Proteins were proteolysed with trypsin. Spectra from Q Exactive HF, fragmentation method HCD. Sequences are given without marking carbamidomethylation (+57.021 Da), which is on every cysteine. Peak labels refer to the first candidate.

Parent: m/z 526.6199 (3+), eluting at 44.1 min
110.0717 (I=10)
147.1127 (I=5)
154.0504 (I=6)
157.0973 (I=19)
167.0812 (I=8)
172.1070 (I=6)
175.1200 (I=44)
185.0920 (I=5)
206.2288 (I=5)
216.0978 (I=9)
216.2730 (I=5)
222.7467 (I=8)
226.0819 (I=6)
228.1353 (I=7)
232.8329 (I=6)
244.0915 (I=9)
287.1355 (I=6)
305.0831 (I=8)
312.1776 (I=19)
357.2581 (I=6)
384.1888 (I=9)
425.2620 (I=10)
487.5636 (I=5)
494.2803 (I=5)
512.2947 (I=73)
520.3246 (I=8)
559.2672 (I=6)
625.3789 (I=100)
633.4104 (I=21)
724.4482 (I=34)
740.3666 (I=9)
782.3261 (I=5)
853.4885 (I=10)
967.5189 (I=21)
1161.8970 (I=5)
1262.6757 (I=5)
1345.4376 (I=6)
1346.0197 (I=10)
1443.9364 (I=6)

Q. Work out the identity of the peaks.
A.
- 175.1200: y1 +R
- 312.1776: y2 +H
- 425.2620: y3 +L
- 512.2947: y4 +S
- 625.3789: y5 +L
- 724.4482: y6 +V
- 853.4885: y7 +E
- 494.2803: y4-18
- 1262.6757: y11-17
- 157.0973: internal PS-28
- 167.0812: internal PS-18
- 185.0920: internal PS
- 216.0978: internal SQ
- 226.0819: internal NE-18
- 228.1353: internal LN
- 244.0915: internal NE
- 287.1355: internal SQA
- 384.1888: internal PSQA
- 110.0717: imm(H)

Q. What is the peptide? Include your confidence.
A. GGPSQALNEVLSLHR
Chance of being right: 0.99
Also possible: none close

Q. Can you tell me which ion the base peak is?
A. m/z 625.3789, ion y5, the last 5 residues (LSLHR), charge 1+.

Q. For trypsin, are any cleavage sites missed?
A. No site was missed.